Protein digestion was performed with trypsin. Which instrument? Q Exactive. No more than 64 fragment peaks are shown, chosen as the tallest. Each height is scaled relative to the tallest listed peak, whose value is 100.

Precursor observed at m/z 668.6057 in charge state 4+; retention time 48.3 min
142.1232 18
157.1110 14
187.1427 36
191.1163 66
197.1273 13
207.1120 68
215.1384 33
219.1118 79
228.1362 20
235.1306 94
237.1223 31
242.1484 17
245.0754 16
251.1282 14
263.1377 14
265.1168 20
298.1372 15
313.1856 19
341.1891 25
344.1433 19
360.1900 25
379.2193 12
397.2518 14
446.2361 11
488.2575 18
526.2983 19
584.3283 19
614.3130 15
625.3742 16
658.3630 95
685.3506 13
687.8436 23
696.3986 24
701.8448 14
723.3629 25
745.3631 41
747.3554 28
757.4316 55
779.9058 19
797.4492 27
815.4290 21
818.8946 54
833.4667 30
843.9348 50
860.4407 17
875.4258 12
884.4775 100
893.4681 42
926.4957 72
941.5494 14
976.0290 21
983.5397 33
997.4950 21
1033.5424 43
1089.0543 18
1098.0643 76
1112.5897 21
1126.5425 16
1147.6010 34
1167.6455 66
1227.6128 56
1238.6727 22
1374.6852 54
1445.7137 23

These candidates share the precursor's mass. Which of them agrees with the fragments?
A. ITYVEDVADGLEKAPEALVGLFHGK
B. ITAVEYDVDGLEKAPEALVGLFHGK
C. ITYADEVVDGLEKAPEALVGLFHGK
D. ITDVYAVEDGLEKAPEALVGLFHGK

A, namely ITYVEDVADGLEKAPEALVGLFHGK. Count of matched b and y ions: 16 for A, 11 for B, 12 for C and 11 for D.

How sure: confident, 99%
What each peak is: 187.1427 = a2; 197.1273 = b2-H2O; 215.1384 = b2; 298.1372 = int. APE; 341.1891 = y3; 344.1433 = int. VED; 360.1900 = b3-H2O; 379.2193 = y7 2+; 488.2575 = y4; 584.3283 = y11 2+; 658.3630 = y6; 757.4316 = y7; 833.4667 = y16 2+; 926.4957 = y18 2+; 941.5494 = y9; 976.0290 = y19 2+; 1033.5424 = y20 2+; 1089.0543 = y21-H2O 2+; 1098.0643 = y21 2+; 1147.6010 = y22 2+; 1167.6455 = y11; 1238.6727 = y12
Likely interfering peptide: FAVGALAFDEVSTAVEHLK, charge 3, m/z 668.68; its peaks: 219.1118 = b2; 397.2518 = y3; 446.2361 = b5; 526.2983 = y4; 696.3986 = y6; 797.4492 = y7; 884.4775 = y8; 983.5397 = y9; 1112.5897 = y10; 1227.6128 = y11; 1374.6852 = y12; 1445.7137 = y13